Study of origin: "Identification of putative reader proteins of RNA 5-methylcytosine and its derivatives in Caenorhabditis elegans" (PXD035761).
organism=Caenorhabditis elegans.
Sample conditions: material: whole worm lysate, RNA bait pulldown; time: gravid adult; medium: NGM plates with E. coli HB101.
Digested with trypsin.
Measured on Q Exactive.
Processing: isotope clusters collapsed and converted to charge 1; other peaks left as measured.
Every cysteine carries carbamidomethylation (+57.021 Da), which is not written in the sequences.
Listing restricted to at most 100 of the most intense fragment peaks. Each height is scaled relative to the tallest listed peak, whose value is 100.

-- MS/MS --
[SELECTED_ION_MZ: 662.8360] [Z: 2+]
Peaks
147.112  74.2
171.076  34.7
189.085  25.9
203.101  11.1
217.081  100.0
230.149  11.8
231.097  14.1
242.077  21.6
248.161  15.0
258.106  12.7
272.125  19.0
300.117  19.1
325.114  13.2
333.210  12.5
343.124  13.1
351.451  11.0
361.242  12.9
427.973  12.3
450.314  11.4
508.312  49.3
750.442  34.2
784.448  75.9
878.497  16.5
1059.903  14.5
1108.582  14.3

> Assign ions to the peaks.
147.112 [y1+ +K] | 248.161 [y2+ +T] | 361.242 [y3+ +L] | 508.312 [y4+ +F] | 750.442 [y6+ +EI] | 878.497 [y7+ +Q] | 1108.582 [y9+ +TE] | 217.081 [b2+ +TD] | 230.149 [y2-H2O+] | 300.117 [b3-H2O+] | 189.085 [a2+] | 203.101 [TE-CO internal] | 231.097 [TE internal] | 258.106 [EQ internal]

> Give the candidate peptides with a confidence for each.
TDTEQEIFLTK - 0.99

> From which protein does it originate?
Tripeptidyl-peptidase 2 (tpp-2, Q09541), residues 68 to 78.

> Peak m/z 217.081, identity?
The peak at m/z 217.081 is the ion b2+, which here means the first 2 residues (TD), charge 1+.